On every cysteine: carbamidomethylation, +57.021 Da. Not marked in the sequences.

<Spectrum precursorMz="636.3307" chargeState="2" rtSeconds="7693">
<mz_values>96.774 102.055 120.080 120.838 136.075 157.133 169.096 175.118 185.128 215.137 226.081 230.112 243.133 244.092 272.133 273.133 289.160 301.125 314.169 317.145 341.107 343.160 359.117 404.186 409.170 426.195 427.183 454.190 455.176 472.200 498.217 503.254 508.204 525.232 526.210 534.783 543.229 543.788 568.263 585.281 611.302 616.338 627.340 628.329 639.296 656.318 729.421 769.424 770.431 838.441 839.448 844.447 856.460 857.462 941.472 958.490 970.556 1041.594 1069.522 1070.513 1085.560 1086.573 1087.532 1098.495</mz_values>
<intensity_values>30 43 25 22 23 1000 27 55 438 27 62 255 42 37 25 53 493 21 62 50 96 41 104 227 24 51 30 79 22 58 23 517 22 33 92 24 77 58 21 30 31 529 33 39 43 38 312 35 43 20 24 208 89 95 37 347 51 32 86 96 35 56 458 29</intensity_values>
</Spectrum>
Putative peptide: AIENDLIVDNR
How sure: likely
Next best: ALENDLIVDNR (unlikely)
Interpreted peaks (top candidate):
102.055: imm(E)
157.133: a2+
175.118: y1+
185.128: b2+
215.137: int IE-CO
226.081: int EN-H2O
243.133: int IE
244.092: int EN
272.133: y2-NH3+
289.160: y2+
314.169: b3+
341.107: int END-H2O
343.160: int NDL
359.117: int END
404.186: y3+
472.200: int IEND
503.254: y4+
525.232: b5-H2O+
526.210: b5-NH3+
616.338: y5+
628.329: a6+
639.296: b6-NH3+
656.318: b6+
729.421: y6+
844.447: y7+
941.472: y8-NH3+
958.490: y8+
1069.522: y9-H2O+
1070.513: y9-NH3+
1087.532: y9+

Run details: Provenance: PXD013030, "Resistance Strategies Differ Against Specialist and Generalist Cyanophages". Digestion enzyme: trypsin. Fragmentation was carried out by HCD, with Q Exactive as the instrument.